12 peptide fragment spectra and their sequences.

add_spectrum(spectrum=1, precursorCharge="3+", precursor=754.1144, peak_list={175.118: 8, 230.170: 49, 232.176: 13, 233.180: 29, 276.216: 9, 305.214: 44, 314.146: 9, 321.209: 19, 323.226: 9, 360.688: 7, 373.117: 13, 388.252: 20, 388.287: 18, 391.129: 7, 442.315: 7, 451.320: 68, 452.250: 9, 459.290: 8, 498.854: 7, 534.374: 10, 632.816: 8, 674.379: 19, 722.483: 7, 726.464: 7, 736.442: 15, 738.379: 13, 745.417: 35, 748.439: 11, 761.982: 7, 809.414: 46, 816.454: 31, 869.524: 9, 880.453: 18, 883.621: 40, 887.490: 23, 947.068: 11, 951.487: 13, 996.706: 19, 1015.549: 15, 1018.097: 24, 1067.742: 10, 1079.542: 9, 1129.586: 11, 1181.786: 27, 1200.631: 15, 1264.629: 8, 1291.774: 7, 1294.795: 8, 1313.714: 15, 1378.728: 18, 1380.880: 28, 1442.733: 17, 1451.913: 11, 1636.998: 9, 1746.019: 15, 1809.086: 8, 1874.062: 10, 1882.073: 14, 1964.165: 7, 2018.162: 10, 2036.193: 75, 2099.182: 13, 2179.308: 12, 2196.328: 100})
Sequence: [TMTpro]-M[Oxidation]ATNAAAQNAIK[TMTpro]K[TMTpro] - very high, 99%
Modifications: a TMTpro tag on the N-terminus, oxidation on M1, a TMTpro tag on K12 and a TMTpro tag on K13 | Molecular formula: C79[13C]21H173N21[15N]6O28S | Mass error: +1.0 ppm | Backbone bonds with an ion: 12 of 12 | Neutral mass: 2259.321 Da
Matched peaks:
whole tag 305.214
internal-AQN 314.146
y2^2 442.315
y1 451.320
b1 452.250
b2-CH4SO 459.290
y3^2 498.854
y4^2 534.374
b4-CH4SO 674.379
y8^2 726.464
b4 738.379
b5-CH4SO 745.417
prec-NH3^3 748.439
y9^2 761.982
b5 809.414
b6-CH4SO 816.454
y11^2 869.524
b6 880.453
y2 883.621
b7-CH4SO 887.490
b7 951.487
y3 996.706
b8-CH4SO 1015.549
y4 1067.742
b8 1079.542
b9-CH4SO 1129.586
y5 1181.786
b10-CH4SO 1200.631
b10 1264.629
b11-CH4SO 1313.714
y7 1380.880
y8 1451.913
y10 1636.998
b12-CH4SO 1746.019
y12 1809.086

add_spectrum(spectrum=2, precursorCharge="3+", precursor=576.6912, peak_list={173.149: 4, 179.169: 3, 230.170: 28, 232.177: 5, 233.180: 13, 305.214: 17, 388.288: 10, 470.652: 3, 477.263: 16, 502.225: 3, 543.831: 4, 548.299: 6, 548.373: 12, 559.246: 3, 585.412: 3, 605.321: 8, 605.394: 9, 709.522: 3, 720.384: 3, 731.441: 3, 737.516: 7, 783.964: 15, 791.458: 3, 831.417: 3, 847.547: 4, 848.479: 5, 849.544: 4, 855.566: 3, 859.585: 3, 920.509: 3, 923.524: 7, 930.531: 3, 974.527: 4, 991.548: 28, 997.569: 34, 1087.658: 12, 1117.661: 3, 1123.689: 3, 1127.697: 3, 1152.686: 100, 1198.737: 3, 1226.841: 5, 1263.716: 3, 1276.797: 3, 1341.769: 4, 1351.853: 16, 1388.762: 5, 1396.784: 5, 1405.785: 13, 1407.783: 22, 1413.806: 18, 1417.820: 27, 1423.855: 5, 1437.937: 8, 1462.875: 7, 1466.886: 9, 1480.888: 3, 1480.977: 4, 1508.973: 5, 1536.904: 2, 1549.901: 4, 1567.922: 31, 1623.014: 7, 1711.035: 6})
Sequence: [TMTpro]-K[TMTpro]K[TMTpro]GPNANS - high, 90%
Modifications: a TMTpro tag on the N-terminus, a TMTpro tag on K1 and a TMTpro tag on K2 | Molecular formula: C57[13C]21H133N15[15N]6O21 | Mass error: +0.4 ppm | Backbone bonds with an ion: 6 of 7 | Neutral mass: 1727.052 Da
Matched peaks:
whole tag 305.214
y5 502.225
y6 559.246
b2^2 585.412
a1 709.522
b1 737.516
y7-NH3 974.527
y7 991.548
b3 1226.841
b5 1437.937
a6 1480.977
b6 1508.973
b7 1623.014

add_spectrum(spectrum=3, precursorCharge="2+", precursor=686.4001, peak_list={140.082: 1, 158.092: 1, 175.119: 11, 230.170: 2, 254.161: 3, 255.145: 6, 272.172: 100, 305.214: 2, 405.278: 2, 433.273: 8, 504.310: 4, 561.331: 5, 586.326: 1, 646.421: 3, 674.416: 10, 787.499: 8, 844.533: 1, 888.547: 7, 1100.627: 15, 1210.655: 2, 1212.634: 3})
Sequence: [TMTpro]-QAGLLTPDPR - very high, 99%
Modifications: a TMTpro tag on the N-terminus | Molecular formula: C54[13C]7H103N15[15N]2O18 | Mass error: +1.0 ppm | Backbone bonds with an ion: 8 of 9 | Neutral mass: 1370.786 Da
Matched peaks:
y1-NH3 158.092
y1 175.119
y2-H2O 254.161
y2-NH3 255.145
y2 272.172
whole tag 305.214
a1 405.278
b1 433.273
b2 504.310
b3 561.331
a4 646.421
b4 674.416
b5 787.499
b6 888.547
b8 1100.627

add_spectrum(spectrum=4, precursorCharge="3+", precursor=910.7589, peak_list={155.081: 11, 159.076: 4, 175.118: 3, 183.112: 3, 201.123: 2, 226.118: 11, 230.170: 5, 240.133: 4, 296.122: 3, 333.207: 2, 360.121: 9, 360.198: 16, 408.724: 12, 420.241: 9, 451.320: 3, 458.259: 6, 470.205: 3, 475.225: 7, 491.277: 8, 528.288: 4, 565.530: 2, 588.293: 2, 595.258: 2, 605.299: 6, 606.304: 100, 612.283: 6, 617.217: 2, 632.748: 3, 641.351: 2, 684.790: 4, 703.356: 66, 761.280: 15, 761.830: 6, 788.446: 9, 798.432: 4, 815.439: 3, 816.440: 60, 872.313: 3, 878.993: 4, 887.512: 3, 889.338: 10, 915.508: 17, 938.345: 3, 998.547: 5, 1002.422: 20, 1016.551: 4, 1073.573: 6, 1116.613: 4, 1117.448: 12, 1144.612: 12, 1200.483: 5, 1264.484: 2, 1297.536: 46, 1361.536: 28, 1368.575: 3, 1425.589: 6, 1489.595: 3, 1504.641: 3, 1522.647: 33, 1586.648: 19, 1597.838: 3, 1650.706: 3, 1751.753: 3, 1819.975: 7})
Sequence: [+304.2071]-DADPLVTGAPGAPM[+15.9949]DLQC[+45.9877]HDANR - high, 90%
Neutral mass: 2729.255 Da
Matched peaks:
internal-PG 155.081
internal-TG 159.076
y1 175.118
internal-VT-H2O 183.112
internal-VT 201.123
internal-GAP 226.118
internal-PM[+15.9949]D 360.121
y3 360.198
b1 420.241
internal-PGAPM[+15.9949] 470.205
y4 475.225
b2 491.277
b3-H2O 588.293
y5-NH3 595.258
b3 606.304
y5 612.283
y10^2 632.748
b4 703.356
y6 761.280
a5 788.446
b5-H2O 798.432
b5 816.440
y7-NH3 872.313
a6 887.512
y7 889.338
b6 915.508
b7-H2O 998.547
y8 1002.422
b7 1016.551
b8 1073.573
a9 1116.613
y9 1117.448
b9 1144.612
y10-CH4SO 1200.483
y10 1264.484
y11-CH4SO 1297.536
y11 1361.536
y12-CH4SO 1368.575
y13-CH4SO 1425.589
y13 1489.595
y14-CH4SO 1522.647
y14 1586.648
y16-CH4SO 1650.706
y17-CH4SO 1751.753

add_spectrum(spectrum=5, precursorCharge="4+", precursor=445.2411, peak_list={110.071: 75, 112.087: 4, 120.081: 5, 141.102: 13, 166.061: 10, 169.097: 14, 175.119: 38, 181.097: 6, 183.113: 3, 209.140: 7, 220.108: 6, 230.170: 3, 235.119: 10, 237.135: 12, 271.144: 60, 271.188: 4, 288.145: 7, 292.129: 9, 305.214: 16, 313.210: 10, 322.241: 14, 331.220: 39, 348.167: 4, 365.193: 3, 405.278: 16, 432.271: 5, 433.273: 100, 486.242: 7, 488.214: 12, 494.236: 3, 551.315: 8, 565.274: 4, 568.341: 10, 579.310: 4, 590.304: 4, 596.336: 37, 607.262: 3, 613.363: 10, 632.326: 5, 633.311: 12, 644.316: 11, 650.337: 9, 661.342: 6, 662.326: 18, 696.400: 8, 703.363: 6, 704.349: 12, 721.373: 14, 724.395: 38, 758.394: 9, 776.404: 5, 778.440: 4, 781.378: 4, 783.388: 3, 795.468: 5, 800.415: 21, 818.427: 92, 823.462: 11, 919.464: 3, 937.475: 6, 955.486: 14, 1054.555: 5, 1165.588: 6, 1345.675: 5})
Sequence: [TMTpro]-QYQVHPAFGDRR - very high, 99%
Modifications: a TMTpro tag on the N-terminus | Molecular formula: C73[13C]7H121N23[15N]2O21 | Mass error: +0.5 ppm | Backbone bonds with an ion: 9 of 11 | Neutral mass: 1776.935 Da
Matched peaks:
immonium H 110.071
immonium R-NH3 112.087
immonium F 120.081
internal-PA-CO 141.102
internal-PA 169.097
y1 175.119
internal-VH-CO 209.140
internal-HP 235.119
internal-VH 237.135
internal-YQ 292.129
whole tag 305.214
y2-H2O 313.210
y2 331.220
internal-QVH 365.193
a1 405.278
b1 433.273
y4-NH3 486.242
internal-PAFGD 488.214
a2 568.341
b2-NH3 579.310
b2 596.336
y5-H2O 632.326
y5-NH3 633.311
internal-PAFGDR 644.316
y5 650.337
a3 696.400
y6-H2O 703.363
y6-NH3 704.349
y6 721.373
b3 724.395
a4 795.468
y7-H2O 800.415
y7 818.427
b4 823.462
y8-H2O 937.475
y8 955.486
y9 1054.555
y10-NH3 1165.588
y11 1345.675

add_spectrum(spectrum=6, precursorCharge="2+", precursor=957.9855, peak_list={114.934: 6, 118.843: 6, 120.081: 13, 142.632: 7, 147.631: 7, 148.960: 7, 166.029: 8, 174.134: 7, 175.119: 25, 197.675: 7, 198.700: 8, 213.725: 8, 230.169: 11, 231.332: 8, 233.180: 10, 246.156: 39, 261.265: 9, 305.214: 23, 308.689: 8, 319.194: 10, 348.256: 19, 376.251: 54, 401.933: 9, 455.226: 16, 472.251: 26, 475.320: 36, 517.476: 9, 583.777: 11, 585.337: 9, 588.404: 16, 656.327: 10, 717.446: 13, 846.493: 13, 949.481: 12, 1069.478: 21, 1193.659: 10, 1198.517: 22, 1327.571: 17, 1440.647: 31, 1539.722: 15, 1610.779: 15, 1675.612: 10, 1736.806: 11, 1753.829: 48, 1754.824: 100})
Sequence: [+304.2071]-AVLEEC[+45.9877]TSFIPEAR - high, 90%
Neutral mass: 1913.956 Da
Matched peaks:
immonium F 120.081
y1 175.119
y2 246.156
whole tag 305.214
a1 348.256
b1 376.251
y4-NH3 455.226
y4 472.251
b2 475.320
y5 585.337
b3 588.404
b4 717.446
b5 846.493
y9 1069.478
y10 1198.517
y11 1327.571
y12 1440.647
y13 1539.722

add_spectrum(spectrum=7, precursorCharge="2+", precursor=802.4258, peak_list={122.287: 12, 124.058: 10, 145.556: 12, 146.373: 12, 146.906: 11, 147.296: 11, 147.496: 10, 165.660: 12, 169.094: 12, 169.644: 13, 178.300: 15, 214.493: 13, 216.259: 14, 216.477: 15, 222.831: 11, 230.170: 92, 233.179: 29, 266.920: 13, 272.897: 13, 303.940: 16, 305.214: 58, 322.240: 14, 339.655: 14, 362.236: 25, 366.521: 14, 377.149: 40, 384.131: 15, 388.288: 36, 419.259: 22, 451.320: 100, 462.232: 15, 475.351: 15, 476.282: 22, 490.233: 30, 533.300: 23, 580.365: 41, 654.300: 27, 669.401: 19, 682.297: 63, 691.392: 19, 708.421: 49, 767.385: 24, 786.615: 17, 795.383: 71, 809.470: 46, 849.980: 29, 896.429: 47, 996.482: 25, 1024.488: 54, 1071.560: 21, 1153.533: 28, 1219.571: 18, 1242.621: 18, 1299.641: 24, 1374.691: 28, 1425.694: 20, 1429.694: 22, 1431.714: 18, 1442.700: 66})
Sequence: [+304.2071]-GGGGC[+45.9877]LTQEK[+304.2071] - high, 90%
Neutral mass: 1602.837 Da
Matched peaks:
whole tag 305.214
b1 362.236
b2 419.259
y1 451.320
b3 476.282
b4 533.300
y2 580.365
a5 654.300
b5 682.297
y3-NH3 691.392
y3 708.421
a6 767.385
b6 795.383
y4 809.470
b7 896.429
b8 1024.488
y6 1071.560
b9 1153.533
y9 1242.621

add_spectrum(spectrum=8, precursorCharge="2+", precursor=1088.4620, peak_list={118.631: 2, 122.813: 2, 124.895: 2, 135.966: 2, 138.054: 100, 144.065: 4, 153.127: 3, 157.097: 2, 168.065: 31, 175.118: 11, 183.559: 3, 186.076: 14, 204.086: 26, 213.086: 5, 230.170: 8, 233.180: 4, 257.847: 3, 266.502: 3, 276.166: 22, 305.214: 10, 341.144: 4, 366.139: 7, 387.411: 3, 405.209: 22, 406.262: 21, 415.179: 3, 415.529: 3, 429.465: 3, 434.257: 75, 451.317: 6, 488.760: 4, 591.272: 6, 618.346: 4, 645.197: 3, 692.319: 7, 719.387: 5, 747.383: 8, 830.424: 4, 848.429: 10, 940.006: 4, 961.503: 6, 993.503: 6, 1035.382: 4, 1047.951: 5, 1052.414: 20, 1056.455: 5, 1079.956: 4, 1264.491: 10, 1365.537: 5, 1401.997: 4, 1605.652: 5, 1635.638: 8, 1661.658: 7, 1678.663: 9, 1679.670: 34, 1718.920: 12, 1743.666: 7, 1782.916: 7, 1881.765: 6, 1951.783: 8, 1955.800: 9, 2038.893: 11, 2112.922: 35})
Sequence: [+304.2071]-EPSETPDQC[+45.9877]M[+15.9949]TADETR - high, 90%
Neutral mass: 2174.909 Da
Matched peaks:
y1 175.118
y2 276.166
whole tag 305.214
internal-PDQ 341.144
y3 405.209
a1 406.262
internal-PSET 415.179
b1 434.257
y5 591.272
b3 618.346
y6 692.319
a4 719.387
b4 747.383
b5-H2O 830.424
b5 848.429
y9-CH4SO 1052.414
prec-CH4SO^2 1056.455
prec-NH3^2 1079.956
y11-CH4SO 1264.491
y12-CH4SO 1365.537
y15-CH4SO 1678.663

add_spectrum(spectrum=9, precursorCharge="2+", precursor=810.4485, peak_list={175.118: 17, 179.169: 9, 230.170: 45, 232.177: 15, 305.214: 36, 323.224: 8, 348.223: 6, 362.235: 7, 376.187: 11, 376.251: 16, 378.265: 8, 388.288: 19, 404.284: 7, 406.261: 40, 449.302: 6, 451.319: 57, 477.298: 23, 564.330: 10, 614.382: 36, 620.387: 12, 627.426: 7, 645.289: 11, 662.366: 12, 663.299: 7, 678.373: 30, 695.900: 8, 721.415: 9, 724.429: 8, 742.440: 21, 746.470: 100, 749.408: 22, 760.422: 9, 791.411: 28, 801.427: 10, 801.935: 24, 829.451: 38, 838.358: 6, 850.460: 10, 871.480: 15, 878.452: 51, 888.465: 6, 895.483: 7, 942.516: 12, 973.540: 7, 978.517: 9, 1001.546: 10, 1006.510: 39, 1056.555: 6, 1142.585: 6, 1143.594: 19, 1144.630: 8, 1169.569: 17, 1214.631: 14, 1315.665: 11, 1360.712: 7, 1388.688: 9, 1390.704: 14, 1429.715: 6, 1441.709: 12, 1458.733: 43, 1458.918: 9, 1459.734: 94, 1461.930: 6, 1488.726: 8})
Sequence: [TMTpro]-TASNAEQYK[TMTpro] - very high, 99%
Modifications: a TMTpro tag on the N-terminus and a TMTpro tag on K9 | Molecular formula: C58[13C]14H116N14[15N]4O23 | Mass error: +0.8 ppm | Backbone bonds with an ion: 8 of 8 | Neutral mass: 1618.882 Da
Matched peaks:
whole tag 305.214
a1 378.265
b1 406.261
a2 449.302
y1 451.319
b2 477.298
b3 564.330
y2 614.382
b4 678.373
a5 721.415
y3-H2O 724.429
y3 742.440
b5 749.408
prec-NH3^2 801.935
a6 850.460
y4 871.480
b6 878.452
y5 942.516
a7 978.517
b7 1006.510
y6 1056.555
y7 1143.594
b8 1169.569
y8 1214.631

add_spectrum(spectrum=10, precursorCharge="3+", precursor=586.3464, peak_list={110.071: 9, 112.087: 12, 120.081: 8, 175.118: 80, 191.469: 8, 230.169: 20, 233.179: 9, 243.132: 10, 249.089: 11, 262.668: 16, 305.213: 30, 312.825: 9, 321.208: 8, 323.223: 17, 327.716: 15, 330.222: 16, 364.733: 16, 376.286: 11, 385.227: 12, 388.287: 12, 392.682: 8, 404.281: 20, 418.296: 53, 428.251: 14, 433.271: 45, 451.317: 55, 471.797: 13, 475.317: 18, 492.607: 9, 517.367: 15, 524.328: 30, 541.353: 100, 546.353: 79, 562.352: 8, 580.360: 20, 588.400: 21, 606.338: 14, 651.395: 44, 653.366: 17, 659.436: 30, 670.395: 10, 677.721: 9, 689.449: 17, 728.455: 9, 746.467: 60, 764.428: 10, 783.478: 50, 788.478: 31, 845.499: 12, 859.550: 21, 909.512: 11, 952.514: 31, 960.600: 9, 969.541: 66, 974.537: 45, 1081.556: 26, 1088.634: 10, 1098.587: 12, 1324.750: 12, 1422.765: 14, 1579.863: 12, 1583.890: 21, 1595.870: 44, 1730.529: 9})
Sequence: [TMTpro]-QLLEGELEPLRR - very high, 99%
Modifications: a TMTpro tag on the N-terminus | Molecular formula: C71[13C]7H134N20[15N]2O23 | Mass error: +0.3 ppm | Backbone bonds with an ion: 9 of 11 | Neutral mass: 1756.017 Da
Matched peaks:
immonium R-NH3 112.087
y1 175.118
internal-LE 243.132
y4-NH3^2 262.668
whole tag 305.213
b1 433.271
y4-NH3 524.328
y4 541.353
b2 546.353
y10^2 606.338
y5-NH3 653.366
b3 659.436
y5 670.395
y6 783.478
b4 788.478
b5 845.499
y8-NH3 952.514
y8 969.541
b6 974.537
y9-NH3 1081.556
y9 1098.587
y11 1324.750

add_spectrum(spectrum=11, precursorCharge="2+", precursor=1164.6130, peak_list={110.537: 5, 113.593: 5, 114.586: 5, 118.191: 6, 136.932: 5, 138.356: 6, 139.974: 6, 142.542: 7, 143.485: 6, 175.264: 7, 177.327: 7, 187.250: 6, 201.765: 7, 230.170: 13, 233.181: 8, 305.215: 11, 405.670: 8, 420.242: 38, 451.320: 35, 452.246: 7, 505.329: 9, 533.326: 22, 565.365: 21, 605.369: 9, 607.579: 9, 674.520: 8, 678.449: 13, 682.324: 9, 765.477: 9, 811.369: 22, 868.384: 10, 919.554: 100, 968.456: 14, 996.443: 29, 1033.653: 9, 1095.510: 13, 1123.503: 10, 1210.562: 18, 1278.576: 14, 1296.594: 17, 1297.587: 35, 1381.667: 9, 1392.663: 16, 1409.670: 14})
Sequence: [+304.2071]-DIC[+45.9877]EGQVNSLPGSINK[+304.2071] - high, 90%
Neutral mass: 2327.211 Da
Matched peaks:
whole tag 305.215
b1 420.242
y1 451.320
a2 505.329
b2 533.326
y2 565.365
y3 678.449
b3 682.324
y4 765.477
b4 811.369
b5 868.384
y6 919.554
a6 968.456
b6 996.443
b7 1095.510
b9-H2O 1278.576
b9 1296.594
b10-NH3 1392.663
b10 1409.670

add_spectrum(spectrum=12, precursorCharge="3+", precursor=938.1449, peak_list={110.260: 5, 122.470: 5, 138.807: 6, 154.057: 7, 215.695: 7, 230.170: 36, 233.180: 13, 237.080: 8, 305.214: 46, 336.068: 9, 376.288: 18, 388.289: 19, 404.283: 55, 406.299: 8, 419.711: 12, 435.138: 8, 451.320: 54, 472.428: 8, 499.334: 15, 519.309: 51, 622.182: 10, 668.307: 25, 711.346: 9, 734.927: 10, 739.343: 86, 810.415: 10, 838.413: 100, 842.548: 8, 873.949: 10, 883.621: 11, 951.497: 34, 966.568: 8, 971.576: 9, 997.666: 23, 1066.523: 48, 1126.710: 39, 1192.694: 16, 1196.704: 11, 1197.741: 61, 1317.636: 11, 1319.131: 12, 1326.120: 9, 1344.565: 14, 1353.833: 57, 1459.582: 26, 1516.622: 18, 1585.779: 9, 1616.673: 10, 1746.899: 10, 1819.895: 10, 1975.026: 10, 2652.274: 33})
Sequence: [+304.2071]-VDC[+45.9877]AVLDC[+45.9877]EDGVAENK[+304.2071]K[+304.2071] - high, 90%
Neutral mass: 2811.413 Da
Matched peaks:
whole tag 305.214
internal-DC[+45.9877]A 336.068
a1 376.288
b1 404.283
internal-DC[+45.9877]AV 435.138
y1 451.320
y3^2 499.334
b2 519.309
b3 668.307
a4 711.346
y8^2 734.927
b4 739.343
a5 810.415
b5 838.413
y10^2 873.949
y2 883.621
b6 951.497
y3 997.666
b7 1066.523
y4 1126.710
y5 1197.741
b9 1344.565
y7 1353.833
b10 1459.582
b11 1516.622
y10 1746.899
y12 1975.026

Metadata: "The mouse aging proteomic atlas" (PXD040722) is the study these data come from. Organism(s): Mus musculus. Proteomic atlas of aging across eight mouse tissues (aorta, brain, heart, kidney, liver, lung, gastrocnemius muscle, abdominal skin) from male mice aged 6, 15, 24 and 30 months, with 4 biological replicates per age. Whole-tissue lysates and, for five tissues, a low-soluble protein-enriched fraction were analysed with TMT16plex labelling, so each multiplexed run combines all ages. Proteins were proteolysed with trypsin. MS used: Orbitrap Fusion Lumos.